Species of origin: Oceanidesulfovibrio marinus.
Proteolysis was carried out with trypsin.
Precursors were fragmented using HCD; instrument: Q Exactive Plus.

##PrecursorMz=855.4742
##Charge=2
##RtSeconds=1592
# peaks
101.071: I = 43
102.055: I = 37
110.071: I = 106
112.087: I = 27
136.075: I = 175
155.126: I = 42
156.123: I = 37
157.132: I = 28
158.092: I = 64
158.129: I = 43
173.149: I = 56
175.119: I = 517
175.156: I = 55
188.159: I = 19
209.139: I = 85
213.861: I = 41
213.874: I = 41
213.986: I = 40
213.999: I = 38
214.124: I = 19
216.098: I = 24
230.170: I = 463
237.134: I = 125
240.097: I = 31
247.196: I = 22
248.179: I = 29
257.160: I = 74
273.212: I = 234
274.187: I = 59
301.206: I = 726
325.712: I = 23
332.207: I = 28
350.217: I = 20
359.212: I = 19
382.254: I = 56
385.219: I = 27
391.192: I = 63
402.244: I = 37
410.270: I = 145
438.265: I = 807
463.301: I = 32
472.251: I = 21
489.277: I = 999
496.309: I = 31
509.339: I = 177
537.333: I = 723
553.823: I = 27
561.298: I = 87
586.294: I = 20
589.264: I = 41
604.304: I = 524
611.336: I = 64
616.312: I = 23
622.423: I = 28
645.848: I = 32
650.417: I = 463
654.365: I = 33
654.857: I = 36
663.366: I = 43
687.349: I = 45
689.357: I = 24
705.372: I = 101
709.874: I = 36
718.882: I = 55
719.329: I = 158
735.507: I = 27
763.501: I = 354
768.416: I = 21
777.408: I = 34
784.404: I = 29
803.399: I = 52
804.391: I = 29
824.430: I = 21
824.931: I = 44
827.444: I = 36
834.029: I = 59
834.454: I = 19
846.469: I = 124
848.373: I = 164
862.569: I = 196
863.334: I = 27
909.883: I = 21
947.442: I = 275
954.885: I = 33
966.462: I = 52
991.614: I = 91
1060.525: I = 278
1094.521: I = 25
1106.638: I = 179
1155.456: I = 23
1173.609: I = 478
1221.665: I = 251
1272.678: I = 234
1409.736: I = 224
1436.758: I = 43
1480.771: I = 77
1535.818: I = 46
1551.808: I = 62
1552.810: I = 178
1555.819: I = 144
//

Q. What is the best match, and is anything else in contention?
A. [TMT6plex]-AHVLLVEDDSQVR
Assignment confidence: confident, 99%

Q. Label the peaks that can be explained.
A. 101.07 immonium Q; 102.06 immonium E; 110.07 immonium H; 112.09 immonium R-NH3; 158.09 y1-NH3; 175.12 y1; 209.14 internal HV-CO; 216.10 internal SQ; 230.17 intact tag; 237.13 internal HV; 257.16 y2-NH3; 273.21 a1; 274.19 y2; 301.21 b1; 350.22 internal HVL; 385.22 y3-NH3; 402.24 y3; 410.27 a2; 438.27 b2; 463.30 internal HVLL; 472.25 y4-NH3; 489.28 y4; 496.31 b7 2+; 509.34 a3; 537.33 b3; 553.82 b8 2+; 586.29 y5-H2O; 604.30 y5; 611.34 b9 2+; 622.42 a4; 645.85 b10-H2O 2+; 650.42 b4; 654.86 b10 2+; 705.37 y12 2+; 709.87 b11-H2O 2+; 718.88 b11 2+; 719.33 y6; 735.51 a5; 763.50 b5; 768.42 b12 2+; 846.47 precursor-H2O 2+; 848.37 y7; 862.57 b6; 947.44 y8; 991.61 b7; 1060.53 y9; 1106.64 b8; 1173.61 y10; 1221.67 b9; 1272.68 y11; 1409.74 y12; 1436.76 b11; 1535.82 b12